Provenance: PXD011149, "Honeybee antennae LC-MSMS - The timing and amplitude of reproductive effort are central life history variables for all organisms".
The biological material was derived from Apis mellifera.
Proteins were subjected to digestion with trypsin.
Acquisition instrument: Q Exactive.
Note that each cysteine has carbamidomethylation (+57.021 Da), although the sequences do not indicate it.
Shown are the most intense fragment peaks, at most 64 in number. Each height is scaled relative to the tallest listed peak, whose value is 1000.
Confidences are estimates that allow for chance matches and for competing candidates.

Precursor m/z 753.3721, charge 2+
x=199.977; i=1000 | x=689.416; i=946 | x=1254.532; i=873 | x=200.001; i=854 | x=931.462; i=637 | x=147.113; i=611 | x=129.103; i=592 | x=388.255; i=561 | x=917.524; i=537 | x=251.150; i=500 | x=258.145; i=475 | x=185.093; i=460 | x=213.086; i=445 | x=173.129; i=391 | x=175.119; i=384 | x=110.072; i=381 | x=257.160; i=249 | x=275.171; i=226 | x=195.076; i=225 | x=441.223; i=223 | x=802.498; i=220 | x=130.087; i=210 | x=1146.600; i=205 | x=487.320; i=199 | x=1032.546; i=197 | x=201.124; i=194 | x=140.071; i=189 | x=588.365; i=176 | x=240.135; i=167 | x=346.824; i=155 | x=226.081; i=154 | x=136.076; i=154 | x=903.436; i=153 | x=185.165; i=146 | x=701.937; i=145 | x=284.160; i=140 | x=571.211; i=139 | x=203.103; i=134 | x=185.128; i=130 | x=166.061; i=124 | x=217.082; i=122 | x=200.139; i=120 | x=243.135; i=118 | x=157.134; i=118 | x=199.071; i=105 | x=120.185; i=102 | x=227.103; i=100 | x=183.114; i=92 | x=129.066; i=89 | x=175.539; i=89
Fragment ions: 147.113: y1, 275.171: y2, 388.255: y3, 487.320: y4, 588.365: y5, 689.416: y6, 802.498: y7, 917.524: y8, 1032.546: y9, 1146.600: y10, 129.103: y1-H2O, 130.087: y1-NH3, 257.160: y2-H2O, 258.145: y2-NH3, 213.086: b2-H2O, 203.103: a2
Top candidate: ETENDDLTTVIQK
Confidence: confident, 99%
Alternatives: none
Modifications: none
Formula: C62H104N16O27
Mass error: +2.6 ppm
Share of listed intensity explained: 40%
Cleavages seen: 10 of 12
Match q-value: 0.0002
From protein: Importin-7 (LOC551725, A0A7M7L3C6)
Organism: Apis mellifera
Measured neutral mass: 1504.730 Da
Order taken from the database: E1-E3